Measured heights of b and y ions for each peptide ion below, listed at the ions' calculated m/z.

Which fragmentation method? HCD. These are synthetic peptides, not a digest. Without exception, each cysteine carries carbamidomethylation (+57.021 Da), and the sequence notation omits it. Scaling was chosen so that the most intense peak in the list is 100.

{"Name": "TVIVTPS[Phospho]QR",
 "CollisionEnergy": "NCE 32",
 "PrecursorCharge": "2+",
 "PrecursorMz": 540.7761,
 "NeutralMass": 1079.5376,
 "peak_list": {"175.119": [16, "y1"], "201.123": [100, "b2"], "303.178": [11, "y2"], "314.207": [35, "b3"], "334.642": [6, "y5^2"], "413.276": [5, "b4"], "470.176": [10, "y3"], "567.229": [11, "y4"], "668.276": [24, "y5"], "767.345": [17, "y6"], "880.429": [26, "y7"]}}

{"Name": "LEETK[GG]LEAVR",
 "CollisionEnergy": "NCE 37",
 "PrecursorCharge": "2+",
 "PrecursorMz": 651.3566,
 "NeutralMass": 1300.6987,
 "peak_list": {"175.119": [49, "y1"], "243.134": [52, "b2"], "274.187": [15, "y2"], "345.224": [47, "y3"], "372.177": [12, "b3"], "415.248": [6, "y6^2"], "465.772": [11, "y7^2"], "474.267": [59, "y4"], "587.351": [100, "y5"], "829.489": [46, "y6"], "930.537": [80, "y7"], "1059.579": [92, "y8"], "1188.622": [23, "y9"]}}

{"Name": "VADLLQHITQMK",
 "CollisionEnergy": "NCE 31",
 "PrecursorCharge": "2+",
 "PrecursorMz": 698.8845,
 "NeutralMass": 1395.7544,
 "peak_list": {"147.113": [35, "y1"], "171.113": [26, "b2"], "278.153": [34, "y2"], "286.140": [100, "b3"], "379.205": [13, "y6^2"], "399.224": [34, "b4"], "406.212": [14, "y3"], "443.234": [3, "y7^2"], "496.282": [3, "b9^2"], "499.776": [9, "y8^2"], "507.260": [59, "y4"], "512.308": [16, "b5"], "556.318": [32, "y9^2"], "613.832": [39, "y10^2"], "620.344": [30, "y5"], "640.366": [9, "b6"], "649.350": [42, "y11^2"], "757.403": [71, "y6"], "777.425": [24, "b7"], "885.461": [54, "y7"], "890.509": [20, "b8"], "991.557": [11, "b9"], "998.545": [54, "y8"], "1111.629": [10, "y9"], "1119.616": [15, "b10"], "1226.656": [22, "y10"], "1250.656": [6, "b11"], "1297.693": [6, "y11"]}}

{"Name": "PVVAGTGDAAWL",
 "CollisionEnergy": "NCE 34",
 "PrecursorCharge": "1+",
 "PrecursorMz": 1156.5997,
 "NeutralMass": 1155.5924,
 "peak_list": {"197.128": [100, "b2"], "296.197": [81, "b3"], "318.181": [10, "y2"], "367.234": [39, "b4"], "389.218": [1, "y3"], "424.255": [11, "b5"], "525.303": [9, "b6"], "582.325": [4, "b7"], "697.352": [27, "b8"], "768.389": [14, "b9"], "839.426": [10, "b10"], "1025.505": [1, "b11"]}}

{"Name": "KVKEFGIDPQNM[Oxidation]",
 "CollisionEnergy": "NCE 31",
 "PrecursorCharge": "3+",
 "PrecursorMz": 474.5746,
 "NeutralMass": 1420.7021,
 "peak_list": {"166.053": [53, "y1"], "228.171": [7, "b2"], "280.096": [38, "y2"], "316.692": [2, "b5^2"], "345.203": [2, "b6^2"], "356.266": [4, "b3"], "401.745": [8, "b7^2"], "408.155": [2, "y3"], "459.258": [100, "b8^2"], "485.308": [4, "b4"], "505.208": [7, "y4"], "507.785": [11, "b9^2"], "571.814": [25, "b10^2"], "628.835": [9, "b11^2"], "632.377": [8, "b5"], "689.398": [14, "b6"], "802.482": [17, "b7"], "917.509": [58, "b8"], "1014.562": [2, "b9"]}}

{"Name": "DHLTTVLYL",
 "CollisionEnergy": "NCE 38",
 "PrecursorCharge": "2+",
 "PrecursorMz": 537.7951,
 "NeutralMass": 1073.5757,
 "peak_list": {"132.102": [47, "y1"], "253.093": [100, "b2"], "295.165": [64, "y2"], "366.177": [98, "b3"], "467.225": [35, "b4"], "568.273": [35, "b5"], "667.341": [48, "b6"], "780.425": [20, "b7"]}}

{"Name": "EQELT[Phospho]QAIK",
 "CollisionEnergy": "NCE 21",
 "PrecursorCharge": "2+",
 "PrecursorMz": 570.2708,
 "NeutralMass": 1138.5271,
 "peak_list": {"147.113": [100, "y1"], "258.108": [27, "b2"], "260.197": [35, "y2"], "331.234": [25, "y3"], "387.151": [8, "b3"], "441.720": [14, "y7^2"], "459.293": [20, "y4"], "500.235": [3, "b4"], "505.750": [4, "y8^2"], "640.307": [97, "y5"], "753.391": [53, "y6"], "880.345": [8, "b7"], "882.433": [62, "y7"], "993.429": [7, "b8"]}}

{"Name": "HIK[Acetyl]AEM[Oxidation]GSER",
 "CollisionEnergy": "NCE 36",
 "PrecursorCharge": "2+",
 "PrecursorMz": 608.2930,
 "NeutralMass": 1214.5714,
 "peak_list": {"175.119": [22, "y1"], "251.150": [100, "b2"], "421.256": [13, "b3"], "448.215": [9, "y4"], "492.293": [6, "b4"], "595.250": [8, "y5"], "621.336": [6, "b5"], "724.293": [8, "y6"], "795.330": [31, "y7"], "965.436": [66, "y8"], "1078.520": [22, "y9"]}}

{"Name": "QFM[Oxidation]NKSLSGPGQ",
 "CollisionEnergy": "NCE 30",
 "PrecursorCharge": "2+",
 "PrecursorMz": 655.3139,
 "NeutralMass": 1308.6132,
 "peak_list": {"147.076": [98, "y1"], "204.098": [16, "y2"], "276.134": [10, "b2"], "301.151": [100, "y3"], "358.172": [52, "y4"], "445.204": [31, "y5"], "582.279": [12, "b11^2"], "887.458": [9, "y9"], "1034.494": [16, "y10"], "1163.551": [8, "b11"]}}